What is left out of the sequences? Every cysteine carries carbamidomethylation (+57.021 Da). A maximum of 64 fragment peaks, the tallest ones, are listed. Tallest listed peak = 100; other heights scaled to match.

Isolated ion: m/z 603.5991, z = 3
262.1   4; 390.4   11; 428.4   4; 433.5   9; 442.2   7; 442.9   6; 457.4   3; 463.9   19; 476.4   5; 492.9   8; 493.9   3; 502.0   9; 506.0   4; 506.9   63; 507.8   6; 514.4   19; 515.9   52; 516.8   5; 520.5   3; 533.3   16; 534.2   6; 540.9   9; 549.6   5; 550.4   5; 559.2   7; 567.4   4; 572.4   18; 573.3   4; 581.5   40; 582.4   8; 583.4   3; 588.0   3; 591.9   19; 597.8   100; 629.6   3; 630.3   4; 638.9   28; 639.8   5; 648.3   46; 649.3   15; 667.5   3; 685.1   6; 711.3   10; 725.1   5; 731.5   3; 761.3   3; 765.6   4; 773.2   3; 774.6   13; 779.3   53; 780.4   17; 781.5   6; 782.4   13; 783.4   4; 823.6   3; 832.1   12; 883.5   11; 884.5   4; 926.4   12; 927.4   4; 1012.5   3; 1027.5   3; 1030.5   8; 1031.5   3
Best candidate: DMHDLVATFMDGDVDK - 99%
Chemical formula: C76H117N19O28S2
Monoisotopic mass: 1807.7757 Da
Explained intensity: 80%
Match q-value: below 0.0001
Residues whose order the peaks leave open: D1-V6, D13-V14
Ion assignments:
262.1   4 y2; 390.4   11 y7^2+; 428.4   4 ?; 433.5   9 b8-18^2+; 442.2   7 b8^2+; 442.9   6 ?; 457.4   3 ?; 463.9   19 y8^2+; 476.4   5 y4; 492.9   8 ?; 493.9   3 ?; 502.0   9 ?; 506.0   4 ?; 506.9   63 b9-18^2+; 507.8   6 ?; 514.4   19 y9^2+; 515.9   52 b9^2+; 516.8   5 ?; 520.5   3 ?; 533.3   16 y5; 534.2   6 y5 isotope; 540.9   9 y10-18^2+; 549.6   5 ?; 550.4   5 ?; 559.2   7 ?; 567.4   4 ?; 572.4   18 b10-18^2+; 573.3   4 ?; 581.5   40 b10^2+; 582.4   8 ?; 583.4   3 ?; 588.0   3 ?; 591.9   19 ?; 597.8   100 precursor-18^3+; 629.6   3 ?; 630.3   4 ?; 638.9   28 b11^2+; 639.8   5 ?; 648.3   46 y6; 649.3   15 y6 isotope; 667.5   3 b12^2+; 685.1   6 ?; 711.3   10 b6; 725.1   5 ?; 731.5   3 ?; 761.3   3 y7-18; 765.6   4 ?; 773.2   3 ?; 774.6   13 b14^2+; 779.3   53 y7; 780.4   17 y7 isotope; 781.5   6 ?; 782.4   13 b7; 783.4   4 b7 isotope; 823.6   3 ?; 832.1   12 b15^2+; 883.5   11 b8; 884.5   4 b8 isotope; 926.4   12 y8; 927.4   4 y8 isotope; 1012.5   3 ?; 1027.5   3 y9; 1030.5   8 b9; 1031.5   3 b9 isotope

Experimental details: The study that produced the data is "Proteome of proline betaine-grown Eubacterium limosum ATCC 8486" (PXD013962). The specimen is from Eubacterium limosum. Recorded for this sample: strain: ATCC 8486; material: cells; medium: defined medium with 50 mM proline betaine; treatment: growth substrate proline betaine. The peptides result from digestion with trypsin. Which instrument? Orbitrap Fusion. MS2 resolution: low (0.5 m/z tolerance).